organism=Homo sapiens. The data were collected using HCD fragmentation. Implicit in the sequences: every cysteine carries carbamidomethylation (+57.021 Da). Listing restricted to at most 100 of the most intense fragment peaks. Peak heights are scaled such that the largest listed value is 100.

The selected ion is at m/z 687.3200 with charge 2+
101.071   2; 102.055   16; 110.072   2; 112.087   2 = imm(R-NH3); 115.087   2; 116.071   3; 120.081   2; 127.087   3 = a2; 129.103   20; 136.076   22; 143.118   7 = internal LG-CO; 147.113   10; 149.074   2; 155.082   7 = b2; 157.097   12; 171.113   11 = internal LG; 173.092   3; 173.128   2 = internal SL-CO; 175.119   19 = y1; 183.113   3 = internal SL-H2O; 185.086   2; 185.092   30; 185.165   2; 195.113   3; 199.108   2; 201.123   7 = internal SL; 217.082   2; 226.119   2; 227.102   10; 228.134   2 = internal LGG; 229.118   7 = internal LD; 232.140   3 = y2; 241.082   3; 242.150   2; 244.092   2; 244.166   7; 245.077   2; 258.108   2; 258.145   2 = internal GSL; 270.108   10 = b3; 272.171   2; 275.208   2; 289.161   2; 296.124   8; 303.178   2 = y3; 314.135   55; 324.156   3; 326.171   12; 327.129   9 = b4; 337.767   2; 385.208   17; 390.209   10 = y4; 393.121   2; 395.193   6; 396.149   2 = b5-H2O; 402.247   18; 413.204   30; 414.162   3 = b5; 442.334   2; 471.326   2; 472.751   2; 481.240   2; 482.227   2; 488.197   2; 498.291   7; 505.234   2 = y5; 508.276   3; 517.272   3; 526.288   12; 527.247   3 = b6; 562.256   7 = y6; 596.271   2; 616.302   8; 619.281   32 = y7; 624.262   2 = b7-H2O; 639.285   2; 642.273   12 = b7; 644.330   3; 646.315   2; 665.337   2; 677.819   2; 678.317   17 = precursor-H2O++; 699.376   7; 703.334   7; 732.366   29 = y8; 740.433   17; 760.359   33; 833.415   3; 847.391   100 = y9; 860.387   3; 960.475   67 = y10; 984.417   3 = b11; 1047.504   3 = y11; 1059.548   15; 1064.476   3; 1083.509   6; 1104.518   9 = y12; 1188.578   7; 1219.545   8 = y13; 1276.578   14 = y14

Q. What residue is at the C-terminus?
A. R (arginine).

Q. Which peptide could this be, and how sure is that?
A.
  PGN[+0.9840]GSLDLGGDSAGR (very strong, 99%)